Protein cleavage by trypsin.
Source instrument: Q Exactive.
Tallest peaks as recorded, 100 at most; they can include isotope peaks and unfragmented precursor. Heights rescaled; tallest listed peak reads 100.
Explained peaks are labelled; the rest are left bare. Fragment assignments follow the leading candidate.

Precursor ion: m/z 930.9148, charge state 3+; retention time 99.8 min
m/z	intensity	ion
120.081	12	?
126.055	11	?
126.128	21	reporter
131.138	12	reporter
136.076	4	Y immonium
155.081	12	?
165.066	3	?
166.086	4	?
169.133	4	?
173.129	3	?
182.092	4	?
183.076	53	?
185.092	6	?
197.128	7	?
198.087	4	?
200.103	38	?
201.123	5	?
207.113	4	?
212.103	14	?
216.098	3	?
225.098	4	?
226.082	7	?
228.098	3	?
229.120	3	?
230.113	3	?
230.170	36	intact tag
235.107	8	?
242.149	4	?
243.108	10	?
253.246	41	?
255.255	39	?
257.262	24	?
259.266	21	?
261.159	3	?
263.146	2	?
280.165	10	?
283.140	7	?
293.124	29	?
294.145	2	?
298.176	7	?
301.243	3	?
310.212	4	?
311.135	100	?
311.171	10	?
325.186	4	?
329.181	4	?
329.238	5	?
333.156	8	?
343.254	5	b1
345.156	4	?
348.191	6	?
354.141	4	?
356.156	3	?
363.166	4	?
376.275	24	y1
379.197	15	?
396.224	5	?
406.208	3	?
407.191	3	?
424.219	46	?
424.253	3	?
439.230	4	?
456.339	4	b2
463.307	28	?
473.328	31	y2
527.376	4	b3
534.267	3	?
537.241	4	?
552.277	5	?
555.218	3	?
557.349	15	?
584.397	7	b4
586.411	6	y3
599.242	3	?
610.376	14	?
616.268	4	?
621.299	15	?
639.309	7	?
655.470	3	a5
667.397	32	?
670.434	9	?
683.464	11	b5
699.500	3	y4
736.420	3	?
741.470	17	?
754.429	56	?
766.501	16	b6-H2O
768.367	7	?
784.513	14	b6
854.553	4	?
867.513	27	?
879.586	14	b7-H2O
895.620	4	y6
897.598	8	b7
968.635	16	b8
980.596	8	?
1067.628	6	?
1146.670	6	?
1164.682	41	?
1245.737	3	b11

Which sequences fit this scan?
(tmt)-LLAGVTIAYGGVLPNINPVLLPK(tmt) (99%)

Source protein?
Histone H2A.1 (P25470, Pisum sativum), residues 105 to 127 (shared; other genes: 4).